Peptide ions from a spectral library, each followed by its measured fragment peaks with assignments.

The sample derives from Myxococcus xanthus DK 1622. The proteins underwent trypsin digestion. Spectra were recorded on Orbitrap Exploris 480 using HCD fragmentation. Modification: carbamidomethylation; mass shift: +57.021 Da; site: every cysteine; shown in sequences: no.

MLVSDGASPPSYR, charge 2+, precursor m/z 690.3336
(252.109,32)
(277.118,8)
(303.114,5)
(315.130,9)
(317.091,7)
(326.171,32)
(344.202,16) = b3
(365.219,21)
(366.156,6)
(454.231,14)
(472.243,15)
(473.241,20)
(478.304,9)
(522.274,6) = y4
(531.274,13)
(544.277,11)
(551.790,5)
(559.266,7) = y11-H2O^2
(567.315,12)
(573.250,8)
(585.333,8)
(589.362,12)
(591.336,5)
(619.322,59) = y5
(628.347,5)
(644.323,16)
(646.360,15)
(652.318,8)
(652.652,7)
(654.364,16)
(655.646,7)
(655.977,6)
(672.375,15)
(672.975,8)
(673.331,8)
(678.652,7)
(678.978,9)
(679.311,12)
(684.653,17)
(684.986,15)
(685.319,5)
(687.843,5)
(706.353,38) = y6
(738.352,10)
(761.425,34)
(771.405,5)
(777.390,11) = y7
(795.877,8)
(832.481,14)
(834.411,43) = y8
(852.419,10)
(876.394,6)
(903.515,21)
(909.439,21)
(924.479,30)
(949.439,29) = y9
(974.559,19)
(1008.443,8)
(1018.455,6) = y10-H2O
(1036.471,100) = y10
(1045.590,11)
(1061.547,6)
(1135.539,44) = y11
(1287.628,6)
Chance of being right: 99%

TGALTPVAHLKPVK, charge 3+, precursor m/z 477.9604
(260.198,7)
(268.164,5) = internal PVA
(286.177,6) = internal ALT
(288.203,5)
(289.165,6)
(298.176,6) = internal TPV
(315.204,5) = a4
(343.196,8) = b4
(343.240,18) = y3
(344.238,4)
(361.240,5) = y6^2
(371.231,12)
(377.228,11)
(389.242,6)
(396.757,6) = y7^2
(405.225,4) = internal PVAH
(419.268,4)
(421.765,7)
(450.283,4) = internal AHLK
(452.224,9)
(468.242,8)
(468.732,15)
(471.328,9) = y4
(471.959,4) = precursor-H2O^3
(472.281,6) = precursor-NH3^3
(485.814,9)
(494.819,100) = y9^2
(510.280,5)
(514.298,12)
(518.309,7) = internal PVAHL
(523.336,6)
(536.338,11) = y10-H2O^2
(545.343,61) = y10^2
(552.301,8)
(563.249,8)
(584.416,7) = y5
(592.880,8) = y11-H2O^2
(601.883,20) = y11^2
(628.400,7) = y12-H2O^2
(637.404,19) = y12^2
(638.301,14)
(642.398,5)
(646.407,9) = internal PVAHLK
(653.353,4)
(656.912,8) = y13-H2O^2
(657.403,6) = y13-NH3^2
(664.306,5)
(665.915,23) = y13^2
(712.331,5)
(721.469,14) = y6
(728.399,8)
(735.339,10)
(741.478,13)
(742.467,4)
(747.454,4)
(753.456,4)
(792.511,18) = y7
(823.385,11)
(842.521,8)
(891.581,6) = y8
(943.579,5)
(988.629,47) = y9
(1011.425,4)
(1089.685,7) = y10
Chance of being right: 99%